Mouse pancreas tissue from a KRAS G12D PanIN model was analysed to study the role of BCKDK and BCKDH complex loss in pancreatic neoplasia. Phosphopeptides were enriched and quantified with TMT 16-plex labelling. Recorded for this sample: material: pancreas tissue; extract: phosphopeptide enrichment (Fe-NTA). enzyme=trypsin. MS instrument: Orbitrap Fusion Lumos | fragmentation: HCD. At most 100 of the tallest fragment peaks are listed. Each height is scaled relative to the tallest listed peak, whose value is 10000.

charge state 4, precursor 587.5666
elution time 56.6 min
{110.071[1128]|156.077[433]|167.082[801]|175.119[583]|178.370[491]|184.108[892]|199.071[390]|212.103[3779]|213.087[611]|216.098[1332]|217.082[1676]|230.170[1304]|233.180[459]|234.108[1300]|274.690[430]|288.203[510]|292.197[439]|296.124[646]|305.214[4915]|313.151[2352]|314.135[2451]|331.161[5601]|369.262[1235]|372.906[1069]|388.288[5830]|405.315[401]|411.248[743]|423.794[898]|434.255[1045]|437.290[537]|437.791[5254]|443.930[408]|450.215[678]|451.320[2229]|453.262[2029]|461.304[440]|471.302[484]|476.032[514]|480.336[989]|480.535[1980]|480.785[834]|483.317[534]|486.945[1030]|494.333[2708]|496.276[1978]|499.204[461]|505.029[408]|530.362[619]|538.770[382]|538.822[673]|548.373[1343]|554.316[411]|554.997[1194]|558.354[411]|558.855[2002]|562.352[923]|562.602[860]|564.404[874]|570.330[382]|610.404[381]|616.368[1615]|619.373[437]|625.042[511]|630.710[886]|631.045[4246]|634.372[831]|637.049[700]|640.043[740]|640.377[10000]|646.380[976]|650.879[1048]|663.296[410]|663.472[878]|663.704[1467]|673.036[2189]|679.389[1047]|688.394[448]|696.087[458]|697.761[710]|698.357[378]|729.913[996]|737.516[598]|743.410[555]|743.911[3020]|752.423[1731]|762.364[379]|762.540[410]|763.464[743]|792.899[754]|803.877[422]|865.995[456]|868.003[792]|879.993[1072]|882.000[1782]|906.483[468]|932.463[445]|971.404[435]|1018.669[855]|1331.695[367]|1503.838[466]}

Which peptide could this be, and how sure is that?
[TMTpro]-K[TMTpro]HIEDS[Phospho]GEK[TMTpro]PNT, probability 99%

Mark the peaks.
H immonium at 110.071, y2-H2O at 216.098, y2-NH3 at 217.082, y2 at 234.108, b2³⁺ at 292.197, whole tag at 305.214, y3-H2O at 313.151, y3-NH3 at 314.135, y3 at 331.161, b1²⁺ at 369.262, b4³⁺ at 372.906, b5³⁺ at 411.248, b2²⁺ at 437.791, b3²⁺ at 494.333, b4²⁺ at 558.855, b5²⁺ at 616.368, int GEK[TMTpro] at 619.373, b6-H3PO4²⁺ at 650.879, b9³⁺ at 673.036, b7-H3PO4²⁺ at 679.389, b1 at 737.516, b8-H3PO4²⁺ at 743.911, y4 at 763.464, b8²⁺ at 792.899

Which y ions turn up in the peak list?
y2, y3 and y4.

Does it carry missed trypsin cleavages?
1, after K1.

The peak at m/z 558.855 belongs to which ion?
m/z 558.855 = b4²⁺; the first 4 residues (KHIE), charge 2+.